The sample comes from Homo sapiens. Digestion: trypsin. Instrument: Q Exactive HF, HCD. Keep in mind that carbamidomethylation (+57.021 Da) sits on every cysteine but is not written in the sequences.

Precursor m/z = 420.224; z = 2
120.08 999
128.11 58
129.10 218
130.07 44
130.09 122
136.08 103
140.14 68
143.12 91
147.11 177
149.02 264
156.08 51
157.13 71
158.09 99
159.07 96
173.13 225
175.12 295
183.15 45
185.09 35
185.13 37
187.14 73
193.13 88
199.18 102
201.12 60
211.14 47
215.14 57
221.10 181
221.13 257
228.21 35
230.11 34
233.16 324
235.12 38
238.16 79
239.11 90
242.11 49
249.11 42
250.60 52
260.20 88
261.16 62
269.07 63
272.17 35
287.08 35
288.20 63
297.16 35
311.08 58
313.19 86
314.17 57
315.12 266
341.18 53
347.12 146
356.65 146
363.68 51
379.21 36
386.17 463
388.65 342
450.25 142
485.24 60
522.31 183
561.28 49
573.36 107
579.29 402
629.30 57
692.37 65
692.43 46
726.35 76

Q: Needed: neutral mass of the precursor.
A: The calculation (m/z − 1.00728) × 2 returns 838.433 Da.

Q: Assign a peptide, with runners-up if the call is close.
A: FLEAFGR
Confidence in the match: near certain

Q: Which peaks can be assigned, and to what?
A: 120.08 F immonium; 158.09 y1-NH3; 175.12 y1; 233.16 a2; 261.16 b2; 314.17 int. LEA; 379.21 y3; 450.25 y4; 561.28 y5-H2O; 579.29 y5; 692.37 y6

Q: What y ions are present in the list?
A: y1, y3, y4, y5 and y6.